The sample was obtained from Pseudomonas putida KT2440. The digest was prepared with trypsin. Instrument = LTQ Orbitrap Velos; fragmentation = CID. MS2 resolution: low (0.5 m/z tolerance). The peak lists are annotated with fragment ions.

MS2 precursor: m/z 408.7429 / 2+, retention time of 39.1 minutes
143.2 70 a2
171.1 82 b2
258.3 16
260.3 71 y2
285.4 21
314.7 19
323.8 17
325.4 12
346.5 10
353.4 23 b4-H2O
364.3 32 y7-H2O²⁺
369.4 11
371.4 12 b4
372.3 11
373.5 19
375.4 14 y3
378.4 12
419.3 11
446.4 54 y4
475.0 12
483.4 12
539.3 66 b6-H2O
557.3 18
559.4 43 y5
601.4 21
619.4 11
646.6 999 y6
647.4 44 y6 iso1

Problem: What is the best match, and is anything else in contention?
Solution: AVSIADLK
Chance of being right: 99%
Not ruled out: none found

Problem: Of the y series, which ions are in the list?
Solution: y2, y3, y4, y5 and y6.

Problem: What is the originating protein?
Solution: Choline / betaine / carnitine ABC transporter-substrate binding protein BetX (betX, Q88M34), residues 126 to 133.

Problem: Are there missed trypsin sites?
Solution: The peptide contains none.

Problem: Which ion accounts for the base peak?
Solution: The m/z 646.6 peak is y6, meaning the last 6 residues (SIADLK), charge 1+.